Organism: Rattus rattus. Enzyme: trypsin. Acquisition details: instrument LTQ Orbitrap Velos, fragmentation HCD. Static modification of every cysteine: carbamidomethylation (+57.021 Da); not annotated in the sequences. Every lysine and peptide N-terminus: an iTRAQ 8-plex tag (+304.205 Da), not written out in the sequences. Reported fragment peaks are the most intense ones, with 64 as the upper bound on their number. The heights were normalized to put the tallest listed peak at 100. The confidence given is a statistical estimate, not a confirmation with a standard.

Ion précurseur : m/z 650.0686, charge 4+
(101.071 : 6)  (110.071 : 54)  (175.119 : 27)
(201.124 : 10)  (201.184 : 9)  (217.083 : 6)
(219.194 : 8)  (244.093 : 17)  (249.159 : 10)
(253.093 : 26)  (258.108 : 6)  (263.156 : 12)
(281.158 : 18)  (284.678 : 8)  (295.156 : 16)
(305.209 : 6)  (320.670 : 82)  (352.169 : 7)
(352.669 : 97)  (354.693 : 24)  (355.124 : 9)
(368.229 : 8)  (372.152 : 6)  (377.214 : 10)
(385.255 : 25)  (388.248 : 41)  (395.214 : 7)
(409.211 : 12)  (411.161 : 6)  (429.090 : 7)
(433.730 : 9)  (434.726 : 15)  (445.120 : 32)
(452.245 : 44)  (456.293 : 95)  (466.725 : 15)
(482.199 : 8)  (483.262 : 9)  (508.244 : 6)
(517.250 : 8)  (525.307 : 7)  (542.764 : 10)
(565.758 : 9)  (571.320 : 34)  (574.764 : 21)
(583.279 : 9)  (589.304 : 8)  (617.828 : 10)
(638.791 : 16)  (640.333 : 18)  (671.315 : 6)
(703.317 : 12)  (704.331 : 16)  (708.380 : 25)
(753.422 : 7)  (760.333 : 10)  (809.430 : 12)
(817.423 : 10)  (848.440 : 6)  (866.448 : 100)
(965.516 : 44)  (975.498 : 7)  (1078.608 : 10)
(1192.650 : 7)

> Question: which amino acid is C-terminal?
Arginine, i.e. R.

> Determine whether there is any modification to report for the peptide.
The answer is yes: oxidation on M1 and deamidation on N5.

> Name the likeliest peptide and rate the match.
M(ox)HDLN(deam)TDQENLVGTHDAPIR
Match confidence: confident, 98%

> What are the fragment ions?
y8 866.448; b3^2 352.669; y4 456.293; Imm-H 110.071; y9 965.516; b1 452.245; y5 571.320; y1 175.119; int. HD 253.093; y6 708.380; y3 385.255; y6^2 354.693; b7^2 574.764; b3-CH4SO 640.333; int. DQ 244.093; b2^2 295.156; b3 704.331; b8^2 638.791; b5^2 466.725; b9^2 703.317; y7 809.430; b4^2 409.211; y10 1078.608; b10^2 760.333; b4 817.423; b7-H2O^2 565.758; y8^2 433.730; y9^2 483.262; b2 589.304; b6^2 517.250; y3-NH3 368.229; b4-CH4SO 753.422; b2-CH4SO 525.307; y11 1192.650; int. QE 258.108; Imm-Q 101.071; intact tag 305.209; int. N(deam)T 217.083; y8-H2O 848.440; int. GTHD 411.161; b6-H2O^2 508.244; int. QEN 372.152

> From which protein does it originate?
BUB3 mitotic checkpoint protein (Bub3, A0A8I5ZYB5, Rattus norvegicus), residues 81 to 100.

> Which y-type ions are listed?
y1, y3, y4, y5, y6, y7, y8, y9, y10 and y11.